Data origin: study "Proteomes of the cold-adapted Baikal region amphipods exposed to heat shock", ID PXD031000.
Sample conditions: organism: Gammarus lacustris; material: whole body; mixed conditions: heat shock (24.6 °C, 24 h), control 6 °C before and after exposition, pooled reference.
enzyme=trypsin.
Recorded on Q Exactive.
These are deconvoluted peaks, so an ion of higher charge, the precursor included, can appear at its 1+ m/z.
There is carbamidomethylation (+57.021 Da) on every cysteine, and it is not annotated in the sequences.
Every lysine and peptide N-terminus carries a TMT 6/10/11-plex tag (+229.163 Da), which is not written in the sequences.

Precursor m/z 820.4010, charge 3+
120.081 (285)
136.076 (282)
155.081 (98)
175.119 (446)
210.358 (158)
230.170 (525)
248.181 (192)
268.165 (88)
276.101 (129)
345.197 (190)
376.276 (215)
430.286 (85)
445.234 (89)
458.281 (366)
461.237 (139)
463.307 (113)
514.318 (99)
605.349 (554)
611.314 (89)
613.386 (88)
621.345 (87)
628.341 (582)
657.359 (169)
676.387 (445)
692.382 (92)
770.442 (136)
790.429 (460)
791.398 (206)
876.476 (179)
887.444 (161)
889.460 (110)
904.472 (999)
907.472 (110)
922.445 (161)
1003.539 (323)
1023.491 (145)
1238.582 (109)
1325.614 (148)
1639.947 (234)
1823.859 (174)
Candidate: DLFANNVMSGGTTMYPGIADR 0.99
PTMs: only the fixed ones
Elemental formula: C103[13C]4H168N27[15N]O34S2
Precursor mass error: -0.5 ppm
Matched intensity: 76%
Backbone bonds with an ion: 14 of 20
Order taken from the database: G10-T12, P16-D20
Labelled peaks:
| m/z | ion |
|---|---|
| 120.081 | immonium F |
| 136.076 | immonium Y |
| 155.081 | int(PG) |
| 175.119 | y1 |
| 230.170 | intact tag |
| 268.165 | int(PGI) |
| 276.101 | int(MSG) |
| 345.197 | b1 |
| 430.286 | a2 |
| 458.281 | b2 |
| 605.349 | b3 |
| 611.314 | y6-NH3 |
| 628.341 | y6 |
| 676.387 | b4 |
| 790.429 | b5 |
| 791.398 | y7 |
| 876.476 | a6 |
| 887.444 | b6-NH3 |
| 904.472 | b6 |
| 922.445 | y8 |
| 1003.539 | b7 |
| 1023.491 | y9 |
| 1238.582 | y12 |
| 1325.614 | y13 |